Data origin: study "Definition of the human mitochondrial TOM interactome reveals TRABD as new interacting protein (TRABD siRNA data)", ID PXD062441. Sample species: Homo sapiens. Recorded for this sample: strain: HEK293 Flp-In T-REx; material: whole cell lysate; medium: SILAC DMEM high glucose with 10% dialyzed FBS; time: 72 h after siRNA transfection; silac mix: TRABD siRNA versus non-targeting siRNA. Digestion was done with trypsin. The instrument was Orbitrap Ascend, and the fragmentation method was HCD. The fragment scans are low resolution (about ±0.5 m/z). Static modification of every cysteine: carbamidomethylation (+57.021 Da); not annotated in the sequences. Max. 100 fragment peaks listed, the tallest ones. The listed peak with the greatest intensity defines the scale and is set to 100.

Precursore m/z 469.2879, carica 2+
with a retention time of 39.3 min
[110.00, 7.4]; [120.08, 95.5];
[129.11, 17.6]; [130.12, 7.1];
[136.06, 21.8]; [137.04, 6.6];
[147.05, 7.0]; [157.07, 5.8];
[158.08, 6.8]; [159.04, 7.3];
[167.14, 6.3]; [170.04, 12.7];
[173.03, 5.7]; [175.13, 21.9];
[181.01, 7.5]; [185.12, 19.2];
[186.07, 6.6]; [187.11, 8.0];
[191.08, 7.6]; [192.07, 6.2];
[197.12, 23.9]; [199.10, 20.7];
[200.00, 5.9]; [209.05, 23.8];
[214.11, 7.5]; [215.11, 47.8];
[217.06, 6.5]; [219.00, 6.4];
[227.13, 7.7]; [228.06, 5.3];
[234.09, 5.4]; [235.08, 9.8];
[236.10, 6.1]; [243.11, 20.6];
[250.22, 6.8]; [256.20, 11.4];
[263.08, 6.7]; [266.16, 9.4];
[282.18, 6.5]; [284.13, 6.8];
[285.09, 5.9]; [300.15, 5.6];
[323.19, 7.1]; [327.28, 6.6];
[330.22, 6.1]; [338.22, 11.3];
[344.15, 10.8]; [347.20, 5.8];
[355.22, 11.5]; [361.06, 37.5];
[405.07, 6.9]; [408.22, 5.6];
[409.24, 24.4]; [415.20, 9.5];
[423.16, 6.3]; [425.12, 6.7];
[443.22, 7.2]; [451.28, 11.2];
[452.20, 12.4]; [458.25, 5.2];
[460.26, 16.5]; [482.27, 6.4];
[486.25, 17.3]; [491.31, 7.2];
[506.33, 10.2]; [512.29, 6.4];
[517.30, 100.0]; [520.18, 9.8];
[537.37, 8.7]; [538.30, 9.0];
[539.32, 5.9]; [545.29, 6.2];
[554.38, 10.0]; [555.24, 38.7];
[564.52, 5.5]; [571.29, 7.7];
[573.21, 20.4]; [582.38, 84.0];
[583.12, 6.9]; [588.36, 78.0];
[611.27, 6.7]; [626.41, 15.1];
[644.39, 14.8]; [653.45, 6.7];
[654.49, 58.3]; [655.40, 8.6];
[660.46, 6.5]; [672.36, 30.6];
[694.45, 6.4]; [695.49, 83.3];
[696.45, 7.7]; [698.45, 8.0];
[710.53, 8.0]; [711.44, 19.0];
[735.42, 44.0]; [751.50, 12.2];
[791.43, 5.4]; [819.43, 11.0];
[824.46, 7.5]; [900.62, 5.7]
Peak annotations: y(1) +R(+10) 185.12, y(2) +V 284.13, y(3) +A 355.22, y(5) +IN 582.38, y(6) +I 695.49, b(2) +EI 243.11, b(6) 654.49, y(1)-H2O 167.14, y(2)-H2O 266.16, b(4)-H2O 451.28, b(7)-H2O 735.42, a(2) 215.11, a(6) 626.41, b(3)-H2O or y(3)-NH3 338.22, prec-H2O²⁺ 460.26, b(6)+i 655.40, y(6)+i 696.45
Peptide: EIIINAVR(+10)
Confidence in the match: very strong, 99%
PTMs: a heavy SILAC label on R8
Monoisotopic mass: 936.5632 Da
Backbone bonds with an ion: 5 of 7
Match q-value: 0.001
Source protein: Ribonucleoside-diphosphate reductase subunit M2 (RRM2, P31350)
Protein positions: 291-298
Taxon: Homo sapiens